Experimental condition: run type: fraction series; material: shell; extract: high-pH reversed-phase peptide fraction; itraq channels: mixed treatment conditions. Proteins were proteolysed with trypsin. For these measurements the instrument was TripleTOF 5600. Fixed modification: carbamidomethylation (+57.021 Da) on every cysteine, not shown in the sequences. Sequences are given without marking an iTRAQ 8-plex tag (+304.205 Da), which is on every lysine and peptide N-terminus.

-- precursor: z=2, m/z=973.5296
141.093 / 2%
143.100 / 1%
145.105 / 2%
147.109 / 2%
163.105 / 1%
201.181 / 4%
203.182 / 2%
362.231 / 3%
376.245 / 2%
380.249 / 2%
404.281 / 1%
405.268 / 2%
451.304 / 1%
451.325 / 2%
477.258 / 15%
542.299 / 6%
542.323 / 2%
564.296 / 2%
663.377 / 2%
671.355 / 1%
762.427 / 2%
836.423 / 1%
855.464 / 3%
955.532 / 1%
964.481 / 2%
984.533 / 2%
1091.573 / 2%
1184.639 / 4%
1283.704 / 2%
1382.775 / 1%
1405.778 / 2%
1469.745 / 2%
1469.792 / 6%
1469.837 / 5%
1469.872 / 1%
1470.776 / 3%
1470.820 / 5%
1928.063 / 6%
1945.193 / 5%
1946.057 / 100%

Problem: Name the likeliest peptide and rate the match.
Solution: GN(deam)SVVTVEALEPVNRG (99%)

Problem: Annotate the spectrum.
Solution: 477.258: b2, 1469.792: y14, 542.299: y5, 1184.639: y11, 362.231: b1, 855.464: y8, 1091.573: b8, 564.296: b3, 1283.704: y12, 762.427: b5, 671.355: y6, 1382.775: y13

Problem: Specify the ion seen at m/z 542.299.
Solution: m/z: 542.299 | Ion: y5 | Description: the last 5 residues (PVNRG), charge 1+

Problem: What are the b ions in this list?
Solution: b1, b2, b3, b5 and b8.